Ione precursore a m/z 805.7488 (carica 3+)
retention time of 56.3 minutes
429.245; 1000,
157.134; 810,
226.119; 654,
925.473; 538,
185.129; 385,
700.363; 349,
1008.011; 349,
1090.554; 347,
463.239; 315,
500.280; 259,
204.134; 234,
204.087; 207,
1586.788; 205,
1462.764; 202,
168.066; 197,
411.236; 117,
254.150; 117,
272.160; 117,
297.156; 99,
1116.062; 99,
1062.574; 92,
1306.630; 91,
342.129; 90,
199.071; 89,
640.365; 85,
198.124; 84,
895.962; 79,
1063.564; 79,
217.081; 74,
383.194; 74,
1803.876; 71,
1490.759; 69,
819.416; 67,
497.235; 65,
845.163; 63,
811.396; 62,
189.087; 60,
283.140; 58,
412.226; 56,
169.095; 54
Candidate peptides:
- ALSEPQPRPQDTGLPQAEAPQGK, probability 0.90
Monoisotopic mass: 2414.2190 Da
Mass error: +2.3 ppm
Intensity explained: 78%
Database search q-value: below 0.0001
Protein's organism: Equus caballus
What each peak is: 157.134 -> a2+; 185.129 -> b2+; 189.087 -> internal SE-CO; 198.124 -> internal PQ-CO; 199.071 -> internal SE-H2O; 204.134 -> y2+; 217.081 -> internal SE; 226.119 -> internal PQ; 254.150 -> b3-H2O+; 272.160 -> b3+; 283.140 -> internal PQG; 297.156 -> internal PQA; 383.194 -> b4-H2O+; 411.236 -> y4-H2O+; 429.245 -> y4+; 463.239 -> y9++; 497.235 -> internal PQAEA; 500.280 -> y5+; 700.363 -> y7+; 811.396 -> y8-NH3+; 925.473 -> y9+; 1008.011 -> y19++; 1116.062 -> y21++; 1462.764 -> a14+; 1490.759 -> b14+

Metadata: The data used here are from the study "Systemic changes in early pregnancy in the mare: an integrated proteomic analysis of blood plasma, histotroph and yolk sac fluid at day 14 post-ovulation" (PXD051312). The sample was obtained from Equus caballus. The digesting enzyme was trypsin. How were the ions fragmented? By HCD.